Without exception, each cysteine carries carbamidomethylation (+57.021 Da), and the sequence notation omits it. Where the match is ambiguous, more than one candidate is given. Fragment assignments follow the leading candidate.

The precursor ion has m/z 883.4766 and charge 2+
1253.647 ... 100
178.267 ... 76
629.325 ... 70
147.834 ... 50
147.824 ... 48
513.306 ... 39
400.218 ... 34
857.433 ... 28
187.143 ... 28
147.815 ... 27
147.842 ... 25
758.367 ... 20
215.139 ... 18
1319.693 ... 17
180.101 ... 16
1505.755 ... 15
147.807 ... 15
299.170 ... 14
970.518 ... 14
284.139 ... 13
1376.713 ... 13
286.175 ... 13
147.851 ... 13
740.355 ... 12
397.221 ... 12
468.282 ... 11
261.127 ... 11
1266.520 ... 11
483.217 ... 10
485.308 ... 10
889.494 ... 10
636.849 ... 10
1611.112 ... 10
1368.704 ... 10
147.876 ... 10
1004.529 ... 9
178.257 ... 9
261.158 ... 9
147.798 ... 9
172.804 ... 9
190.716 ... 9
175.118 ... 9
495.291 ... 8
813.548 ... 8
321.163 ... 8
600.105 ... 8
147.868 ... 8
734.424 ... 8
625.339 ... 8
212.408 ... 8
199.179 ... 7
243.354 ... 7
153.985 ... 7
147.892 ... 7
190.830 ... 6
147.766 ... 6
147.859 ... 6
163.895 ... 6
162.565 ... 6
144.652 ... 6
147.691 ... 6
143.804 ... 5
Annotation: a2 = 187.143, b2 = 215.139, b3 = 286.175, int LAN = 299.170, int LPW = 397.221, b4 = 400.218, int PGQEA = 483.217, a5 = 485.308, b5-18 = 495.291, b5 = 513.306, y6 = 629.325, y7-18 = 740.355, y7 = 758.367, y8 = 857.433, y9 = 970.518, y11 = 1253.647
Peptide call: TLANLPWIVEPGQEAK (0.99)
Theoretical neutral mass: 1764.9410 Da
Cleavages seen: 8 of 15
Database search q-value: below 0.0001
Protein: Ankyrin repeat and sterile alpha motif domain containing 1B (ANKS1B, A0A096MTX1)
Observed mass: 1764.939 Da

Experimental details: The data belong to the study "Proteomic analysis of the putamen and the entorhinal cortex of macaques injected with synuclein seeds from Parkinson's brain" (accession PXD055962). Baboons were injected in the striatum with small or large alpha-synuclein proteopathic seeds purified from Parkinson's disease brains to study prion-like spreading in primates. Proteomics of the putamen (local) and entorhinal cortex (distant) was performed to assess temporal and spatial responses to seed injection. Recorded for this sample: organism: Papio (baboon). Protease used: trypsin. Spectra from Orbitrap Fusion Lumos, fragmentation method HCD.